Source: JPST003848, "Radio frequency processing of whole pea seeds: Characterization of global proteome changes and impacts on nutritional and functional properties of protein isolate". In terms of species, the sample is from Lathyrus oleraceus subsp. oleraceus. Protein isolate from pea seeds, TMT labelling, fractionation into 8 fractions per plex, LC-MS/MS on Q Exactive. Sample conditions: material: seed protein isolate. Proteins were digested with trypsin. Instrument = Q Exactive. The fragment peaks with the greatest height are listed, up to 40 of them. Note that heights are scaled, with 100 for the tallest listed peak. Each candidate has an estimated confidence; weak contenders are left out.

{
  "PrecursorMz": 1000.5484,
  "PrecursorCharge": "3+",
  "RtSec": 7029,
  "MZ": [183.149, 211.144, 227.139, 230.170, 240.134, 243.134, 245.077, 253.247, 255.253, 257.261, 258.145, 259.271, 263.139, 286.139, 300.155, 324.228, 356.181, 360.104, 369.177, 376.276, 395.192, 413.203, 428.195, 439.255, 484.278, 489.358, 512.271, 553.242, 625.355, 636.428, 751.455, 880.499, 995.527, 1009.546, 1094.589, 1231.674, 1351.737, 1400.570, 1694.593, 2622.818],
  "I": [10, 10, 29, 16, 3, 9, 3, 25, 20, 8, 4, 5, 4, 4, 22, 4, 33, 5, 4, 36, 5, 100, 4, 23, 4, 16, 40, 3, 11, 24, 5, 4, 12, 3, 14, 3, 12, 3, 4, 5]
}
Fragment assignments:
183.15	internal-PL-CO
211.14	internal-PL
227.14	b2
230.17	whole tag
240.13	internal-SAV-H2O
243.13	internal-LE
245.08	internal-DE
258.15	internal-SAV
286.14	internal-EGV
300.16	internal-LEG
324.23	internal-PLL
356.18	b3
360.10	internal-DED
376.28	y1
395.19	b4-H2O
413.20	b4
439.26	internal-PLLD
484.28	a5
489.36	y2
512.27	b5
625.36	b6
636.43	y3
751.46	y4
880.50	y5
995.53	y6
1094.59	y7
1351.74	y10
Best candidate: (+42.01)-ALEGVLLGMGNPLLDISAVVDEDFLK(+229.16)
Match confidence: 0.99
Alternative assignments: none
PTMs: acetylation on the N-terminus and a TMT 6/10/11-plex tag on K26
Theoretical neutral mass: 2998.6140 Da
Share of listed intensity explained: 83%
Bonds covered: 13 of 25
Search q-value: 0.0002
Protein match: Adenosine kinase (KIW84_061963, A0A9D5A7P3)
Location: 2-27